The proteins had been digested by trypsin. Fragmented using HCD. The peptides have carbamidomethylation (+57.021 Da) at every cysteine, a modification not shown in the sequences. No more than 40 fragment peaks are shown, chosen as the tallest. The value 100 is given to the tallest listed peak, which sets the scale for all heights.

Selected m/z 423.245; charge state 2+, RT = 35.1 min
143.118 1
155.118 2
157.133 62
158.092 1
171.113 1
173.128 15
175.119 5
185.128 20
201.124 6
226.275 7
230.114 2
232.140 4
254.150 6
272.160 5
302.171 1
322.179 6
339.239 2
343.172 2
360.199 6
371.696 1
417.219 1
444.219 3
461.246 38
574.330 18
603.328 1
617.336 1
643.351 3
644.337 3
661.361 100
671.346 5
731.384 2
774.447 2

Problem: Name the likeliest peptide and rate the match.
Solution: ALSITQGR, 99%

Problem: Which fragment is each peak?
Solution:
661.361: y6
157.133: a2
461.246: y4
185.128: b2
574.330: y5
173.128: internal LS-CO
254.150: b3-H2O
322.179: y6-H2O 2+
201.124: internal LS
360.199: y3
272.160: b3
175.119: y1
232.140: y2
644.337: y6-NH3
444.219: y4-NH3
643.351: y6-H2O
230.114: internal TQ
343.172: y3-NH3
774.447: y7
158.092: y1-NH3
302.171: internal SIT

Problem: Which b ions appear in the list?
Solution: b2 and b3.

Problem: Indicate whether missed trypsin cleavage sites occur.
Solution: No missed sites.

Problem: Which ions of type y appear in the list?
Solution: y1, y2, y3, y4, y5, y6 and y7.

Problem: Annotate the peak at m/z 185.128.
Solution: The ion b2 gives the peak at m/z 185.128; it corresponds to the first 2 residues (AL), charge 1+.